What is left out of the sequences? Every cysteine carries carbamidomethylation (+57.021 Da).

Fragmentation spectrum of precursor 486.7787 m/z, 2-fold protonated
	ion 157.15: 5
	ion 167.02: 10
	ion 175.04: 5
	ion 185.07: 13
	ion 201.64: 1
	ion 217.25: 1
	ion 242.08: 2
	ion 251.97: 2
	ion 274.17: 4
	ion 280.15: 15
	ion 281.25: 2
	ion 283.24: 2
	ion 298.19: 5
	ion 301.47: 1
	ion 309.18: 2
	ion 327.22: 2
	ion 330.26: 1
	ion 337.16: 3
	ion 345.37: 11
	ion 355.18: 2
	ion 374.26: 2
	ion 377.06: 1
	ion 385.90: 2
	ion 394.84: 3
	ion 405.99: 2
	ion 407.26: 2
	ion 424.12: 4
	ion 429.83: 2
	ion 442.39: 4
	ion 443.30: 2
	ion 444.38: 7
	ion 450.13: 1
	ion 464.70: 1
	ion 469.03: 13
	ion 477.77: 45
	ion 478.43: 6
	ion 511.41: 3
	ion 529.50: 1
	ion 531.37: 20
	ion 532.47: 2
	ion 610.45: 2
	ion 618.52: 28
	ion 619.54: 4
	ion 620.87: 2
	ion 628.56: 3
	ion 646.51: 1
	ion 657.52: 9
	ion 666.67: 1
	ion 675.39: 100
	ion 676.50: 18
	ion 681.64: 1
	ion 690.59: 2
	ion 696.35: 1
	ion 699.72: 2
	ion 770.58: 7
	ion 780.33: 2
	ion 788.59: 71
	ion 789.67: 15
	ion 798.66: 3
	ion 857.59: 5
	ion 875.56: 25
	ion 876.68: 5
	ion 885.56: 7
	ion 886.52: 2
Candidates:
* PSIGSSVAVR 99%
PTMs: none | Elemental formula: C41H73N13O14 | Monoisotopic mass: 971.5400 Da | Precursor error: +2.9 ppm | Matched intensity: 84% | Bond coverage: 9 of 9 | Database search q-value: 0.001 | Measured neutral mass: 971.543 Da | Cleavage: one end was not made by the enzyme
Ion assignments: b2-18 (167.02) | y1 (175.04) | b2 (185.07) | y2 (274.17) | b3-18 (280.15) | b3 (298.19) | b4-18 (337.16) | y3 (345.37) | b4 (355.18) | y8^2+ (394.84) | b5-18 (424.12) | b5 (442.39) | y4 (444.38) | p-18^2+ (477.77) | b6-18 (511.41) | y5 (531.37) | y5 13C (532.47) | y6 (618.52) | y6 13C (619.54) | b7 (628.56) | y7-18 (657.52) | y7 (675.39) | y7 13C (676.50) | b9-18 (780.33) | y8 (788.59) | y8 13C (789.67) | b9 (798.66) | y9-18 (857.59) | y9 (875.56) | y9 13C (876.68)

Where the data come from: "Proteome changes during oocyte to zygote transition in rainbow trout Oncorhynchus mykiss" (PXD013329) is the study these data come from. organism=Oncorhynchus mykiss. The sample: material: egg; extract: 1% SDS lysate, in-gel trypsin digest. The proteins were cleaved with trypsin. Note that the data were acquired on LTQ Orbitrap Elite with CID fragmentation. Fragment tolerance: 0.5 m/z.